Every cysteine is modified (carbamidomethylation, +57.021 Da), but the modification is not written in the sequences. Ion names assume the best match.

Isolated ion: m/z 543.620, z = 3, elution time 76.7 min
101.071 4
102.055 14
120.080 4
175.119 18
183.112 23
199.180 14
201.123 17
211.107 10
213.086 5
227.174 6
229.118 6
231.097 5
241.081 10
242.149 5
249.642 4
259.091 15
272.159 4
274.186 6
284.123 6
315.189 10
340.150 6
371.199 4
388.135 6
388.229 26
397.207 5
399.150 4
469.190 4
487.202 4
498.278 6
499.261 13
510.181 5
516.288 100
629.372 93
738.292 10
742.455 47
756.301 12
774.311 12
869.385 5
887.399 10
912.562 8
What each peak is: y1 +R (175.119), y2 +V (274.186), y3 +N (388.229), y4 +Q (516.288), y5 +I (629.372), y5²⁺ (315.189), y6 +L (742.455), y8 +GL (912.562), b2 +EV (229.118), b4 +EE (487.202), b7 +ETG (774.311), b8 +L (887.399), y3-NH3 (371.199), y4-H2O (498.278), y4-NH3 (499.261), b2-H2O (211.107), b3-H2O (340.150), b4-H2O (469.190), b7-H2O (756.301), b8-H2O (869.385), a1 (102.055), a2 (201.123), LL-CO internal (199.180), ET-H2O internal (213.086), LL internal (227.174), ET internal (231.097), EE-H2O internal (241.081), IQ internal (242.149), EE internal (259.091), TGL internal (272.159), EEE internal (388.135), imm Q (101.071)
Hits: {"EVEEETGLLIQNVR": 0.99}
Mods: none; Molecular formula: C69H117N19O26; Calculated mass: 1627.8417 Da; Matched intensity: 89%; Bond coverage: 10 of 13; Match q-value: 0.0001; Protein match: Nudix hydrolase domain-containing protein (AXG93_1617s1230, A0A176W6P6); Protein positions: 64-77; Observed mass: 1627.838 Da

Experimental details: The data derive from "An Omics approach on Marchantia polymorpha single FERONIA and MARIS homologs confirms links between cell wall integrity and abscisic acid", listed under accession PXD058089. Sample organism: Marchantia polymorpha. Recorded for this sample: run type: fraction series; material: thallus with rhizoids; pooled conditions: Tak-1, Tak-2, Mpfer-1, Mpmri-1; extract: strong cation exchange fractionation; fraction: SCX fraction 5. The digesting enzyme was trypsin. Fragmentation was carried out by HCD, with Q Exactive Plus as the instrument.